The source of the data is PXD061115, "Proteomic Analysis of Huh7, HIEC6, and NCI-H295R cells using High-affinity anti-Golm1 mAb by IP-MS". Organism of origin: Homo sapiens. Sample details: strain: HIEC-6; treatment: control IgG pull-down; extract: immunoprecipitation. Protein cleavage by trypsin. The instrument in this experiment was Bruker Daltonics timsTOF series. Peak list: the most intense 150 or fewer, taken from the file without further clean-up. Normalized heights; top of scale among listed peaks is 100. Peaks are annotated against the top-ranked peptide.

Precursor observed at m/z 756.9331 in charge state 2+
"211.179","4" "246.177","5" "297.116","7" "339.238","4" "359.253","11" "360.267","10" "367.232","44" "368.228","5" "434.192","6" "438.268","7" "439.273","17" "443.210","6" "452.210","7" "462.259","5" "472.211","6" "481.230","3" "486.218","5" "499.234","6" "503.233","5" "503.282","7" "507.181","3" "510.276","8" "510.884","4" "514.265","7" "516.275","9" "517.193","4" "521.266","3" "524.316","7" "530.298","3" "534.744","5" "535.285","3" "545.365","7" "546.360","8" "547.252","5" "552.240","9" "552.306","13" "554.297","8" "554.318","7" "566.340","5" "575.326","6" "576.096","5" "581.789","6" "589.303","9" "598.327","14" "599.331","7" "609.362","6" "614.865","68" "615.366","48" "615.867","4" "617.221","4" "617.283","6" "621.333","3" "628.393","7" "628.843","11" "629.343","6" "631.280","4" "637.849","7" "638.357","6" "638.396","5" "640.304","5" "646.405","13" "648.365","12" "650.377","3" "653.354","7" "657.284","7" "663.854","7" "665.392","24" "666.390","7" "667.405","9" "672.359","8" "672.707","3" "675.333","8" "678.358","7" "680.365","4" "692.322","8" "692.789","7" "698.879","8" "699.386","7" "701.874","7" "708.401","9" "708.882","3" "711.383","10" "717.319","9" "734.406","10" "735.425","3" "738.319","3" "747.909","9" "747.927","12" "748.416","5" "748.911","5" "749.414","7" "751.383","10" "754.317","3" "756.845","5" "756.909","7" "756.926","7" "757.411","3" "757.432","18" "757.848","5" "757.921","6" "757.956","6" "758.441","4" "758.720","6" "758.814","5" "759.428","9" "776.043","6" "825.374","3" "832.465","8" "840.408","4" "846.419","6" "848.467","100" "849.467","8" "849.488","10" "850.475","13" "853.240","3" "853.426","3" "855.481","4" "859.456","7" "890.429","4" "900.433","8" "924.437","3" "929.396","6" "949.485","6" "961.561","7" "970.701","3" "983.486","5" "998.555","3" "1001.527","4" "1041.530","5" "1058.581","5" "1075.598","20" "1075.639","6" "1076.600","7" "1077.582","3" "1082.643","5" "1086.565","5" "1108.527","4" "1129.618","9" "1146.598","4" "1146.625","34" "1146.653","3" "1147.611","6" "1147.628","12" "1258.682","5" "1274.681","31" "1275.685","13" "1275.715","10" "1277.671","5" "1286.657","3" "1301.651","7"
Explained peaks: {"211.18": "a2", "246.18": "y2", "339.24": "a3", "367.23": "b3", "438.27": "b4", "524.32": "a5", "535.29": "b5-NH3", "545.37": "y5", "552.31": "b5", "628.39": "y6-H2O", "628.84": "y12-H2O^2", "629.34": "y12-H2O^2 13C", "637.85": "y12^2", "646.41": "y6", "648.37": "b6-NH3", "665.39": "b6", "666.39": "b6 13C", "734.41": "b7-H2O", "747.93": "precursor-H2O^2", "756.93": "precursor^2", "848.47": "y8", "849.47": "y8 13C", "961.56": "y9", "1058.58": "y10-NH3", "1075.60": "y10", "1076.60": "y10 13C", "1129.62": "y11-NH3", "1146.63": "y11", "1147.63": "y11 13C", "1274.68": "y12", "1275.69": "y12 13C"}
Call: (+26.02)-VLQANISDTSVIVK, good
Modifications: an acetaldehyde adduct on the N-terminus
Monoisotopic mass: 1511.8559 Da
Error: -2.8 ppm
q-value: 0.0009